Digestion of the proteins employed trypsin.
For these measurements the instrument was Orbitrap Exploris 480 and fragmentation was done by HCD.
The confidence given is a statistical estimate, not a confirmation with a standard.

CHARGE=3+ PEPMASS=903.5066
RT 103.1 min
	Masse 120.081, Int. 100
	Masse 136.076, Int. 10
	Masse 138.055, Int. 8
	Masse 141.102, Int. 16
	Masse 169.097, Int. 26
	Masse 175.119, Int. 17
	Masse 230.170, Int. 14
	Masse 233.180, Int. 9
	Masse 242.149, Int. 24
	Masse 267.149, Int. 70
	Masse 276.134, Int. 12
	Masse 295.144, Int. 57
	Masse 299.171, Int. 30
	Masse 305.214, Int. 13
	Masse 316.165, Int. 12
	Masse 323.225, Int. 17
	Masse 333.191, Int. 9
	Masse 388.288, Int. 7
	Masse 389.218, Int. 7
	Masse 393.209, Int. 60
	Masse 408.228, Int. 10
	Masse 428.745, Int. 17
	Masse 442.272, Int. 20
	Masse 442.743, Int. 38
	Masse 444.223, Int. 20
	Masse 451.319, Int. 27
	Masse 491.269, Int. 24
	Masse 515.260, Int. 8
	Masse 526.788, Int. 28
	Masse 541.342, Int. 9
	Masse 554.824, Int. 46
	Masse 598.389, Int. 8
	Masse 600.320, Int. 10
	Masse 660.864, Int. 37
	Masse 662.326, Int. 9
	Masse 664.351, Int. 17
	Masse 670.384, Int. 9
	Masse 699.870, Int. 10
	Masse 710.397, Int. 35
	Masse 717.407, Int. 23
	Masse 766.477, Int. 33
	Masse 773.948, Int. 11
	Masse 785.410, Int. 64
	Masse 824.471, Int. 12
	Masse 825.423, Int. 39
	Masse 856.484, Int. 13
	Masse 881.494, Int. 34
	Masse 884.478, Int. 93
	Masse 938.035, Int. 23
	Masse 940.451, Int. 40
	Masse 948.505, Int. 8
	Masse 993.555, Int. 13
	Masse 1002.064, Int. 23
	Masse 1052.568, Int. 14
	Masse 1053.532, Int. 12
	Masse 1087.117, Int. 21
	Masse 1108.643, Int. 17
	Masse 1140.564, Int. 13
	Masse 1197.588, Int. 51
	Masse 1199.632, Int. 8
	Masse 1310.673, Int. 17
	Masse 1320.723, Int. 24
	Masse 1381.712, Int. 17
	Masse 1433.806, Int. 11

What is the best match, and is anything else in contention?
FFLQGIQLNTILPDARDPAFK(tmtpro), probability 0.99

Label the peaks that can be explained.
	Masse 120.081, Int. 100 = imm(F)
	Masse 136.076, Int. 10 = ?
	Masse 138.055, Int. 8 = ?
	Masse 141.102, Int. 16 = ?
	Masse 169.097, Int. 26 = ?
	Masse 175.119, Int. 17 = ?
	Masse 230.170, Int. 14 = ?
	Masse 233.180, Int. 9 = ?
	Masse 242.149, Int. 24 = ?
	Masse 267.149, Int. 70 = a2+
	Masse 276.134, Int. 12 = ?
	Masse 295.144, Int. 57 = b2+
	Masse 299.171, Int. 30 = internal-LQG
	Masse 305.214, Int. 13 = whole tag
	Masse 316.165, Int. 12 = internal-PAF
	Masse 323.225, Int. 17 = ?
	Masse 333.191, Int. 9 = ?
	Masse 388.288, Int. 7 = ?
	Masse 389.218, Int. 7 = internal-FLQ
	Masse 393.209, Int. 60 = ?
	Masse 408.228, Int. 10 = b3+
	Masse 428.745, Int. 17 = ?
	Masse 442.272, Int. 20 = ?
	Masse 442.743, Int. 38 = ?
	Masse 444.223, Int. 20 = ?
	Masse 451.319, Int. 27 = y1+
	Masse 491.269, Int. 24 = ?
	Masse 515.260, Int. 8 = ?
	Masse 526.788, Int. 28 = ?
	Masse 541.342, Int. 9 = ?
	Masse 554.824, Int. 46 = y7++
	Masse 598.389, Int. 8 = y2+
	Masse 600.320, Int. 10 = ?
	Masse 660.864, Int. 37 = y9++
	Masse 662.326, Int. 9 = ?
	Masse 664.351, Int. 17 = ?
	Masse 670.384, Int. 9 = ?
	Masse 699.870, Int. 10 = ?
	Masse 710.397, Int. 35 = ?
	Masse 717.407, Int. 23 = y10++
	Masse 766.477, Int. 33 = y4+
	Masse 773.948, Int. 11 = y11++
	Masse 785.410, Int. 64 = ?
	Masse 824.471, Int. 12 = y12++
	Masse 825.423, Int. 39 = ?
	Masse 856.484, Int. 13 = ?
	Masse 881.494, Int. 34 = ?
	Masse 884.478, Int. 93 = ?
	Masse 938.035, Int. 23 = y14++
	Masse 940.451, Int. 40 = ?
	Masse 948.505, Int. 8 = ?
	Masse 993.555, Int. 13 = y15-NH3++
	Masse 1002.064, Int. 23 = y15++
	Masse 1052.568, Int. 14 = ?
	Masse 1053.532, Int. 12 = ?
	Masse 1087.117, Int. 21 = y17++
	Masse 1108.643, Int. 17 = y7+
	Masse 1140.564, Int. 13 = ?
	Masse 1197.588, Int. 51 = ?
	Masse 1199.632, Int. 8 = ?
	Masse 1310.673, Int. 17 = ?
	Masse 1320.723, Int. 24 = y9+
	Masse 1381.712, Int. 17 = ?
	Masse 1433.806, Int. 11 = y10+

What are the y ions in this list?
y1, y2, y4, y7, y9, y10, y11, y12, y14, y15 and y17.